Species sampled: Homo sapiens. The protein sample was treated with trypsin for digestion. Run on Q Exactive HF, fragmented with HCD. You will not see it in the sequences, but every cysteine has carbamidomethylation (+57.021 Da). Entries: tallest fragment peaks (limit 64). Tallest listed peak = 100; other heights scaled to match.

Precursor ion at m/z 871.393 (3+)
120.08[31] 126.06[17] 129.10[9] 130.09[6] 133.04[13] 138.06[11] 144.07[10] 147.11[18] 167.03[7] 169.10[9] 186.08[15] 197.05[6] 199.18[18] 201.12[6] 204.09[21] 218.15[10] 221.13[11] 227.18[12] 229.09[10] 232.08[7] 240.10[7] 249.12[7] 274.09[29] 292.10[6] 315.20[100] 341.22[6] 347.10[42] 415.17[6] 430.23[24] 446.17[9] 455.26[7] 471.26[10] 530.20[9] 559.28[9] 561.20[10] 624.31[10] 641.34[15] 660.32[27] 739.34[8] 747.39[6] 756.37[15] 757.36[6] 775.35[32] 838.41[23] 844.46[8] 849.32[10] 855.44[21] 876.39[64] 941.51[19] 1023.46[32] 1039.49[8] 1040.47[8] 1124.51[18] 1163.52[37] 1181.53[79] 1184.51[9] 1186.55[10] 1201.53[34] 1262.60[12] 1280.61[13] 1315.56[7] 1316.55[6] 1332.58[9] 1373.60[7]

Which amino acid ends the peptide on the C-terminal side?
K, that is, lysine.

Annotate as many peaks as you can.
120.08 immonium F
129.10 y1-H2O
130.09 y1-NH3
133.04 immonium C(cam)
147.11 y1
169.10 internal PA
199.18 a2
201.12 y2-NH3
218.15 y2
221.13 internal TF-CO
227.18 b2
229.09 internal NN
232.08 internal CA
249.12 internal TF
315.20 y3
341.22 b3
347.10 internal CAD
415.17 internal NNW
430.23 y4
446.17 internal DVCA
455.26 b4
530.20 internal NNWD
624.31 b5-NH3
641.34 b5
660.32 y6
739.34 b6-NH3
756.37 b6
775.35 y7
838.41 b7-NH3
855.44 b7
876.39 y8
1023.46 y9
1124.51 y10
1163.52 y11-H2O
1181.53 y11
1184.51 b10-NH3
1201.53 b10
1280.61 y12
1332.58 b11

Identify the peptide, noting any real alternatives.
LLNNWDVCADMVGTFTDTEDPAK (almost certain)

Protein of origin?
Retinol-binding protein 4 (RBP4, P02753), residues 81 to 103.

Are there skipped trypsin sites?
None were missed.

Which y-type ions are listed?
y1, y2, y3, y4, y6, y7, y8, y9, y10, y11 and y12.

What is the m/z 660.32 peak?
Ion y6 is the peak at m/z 660.32: the last 6 residues (TEDPAK), charge 1+.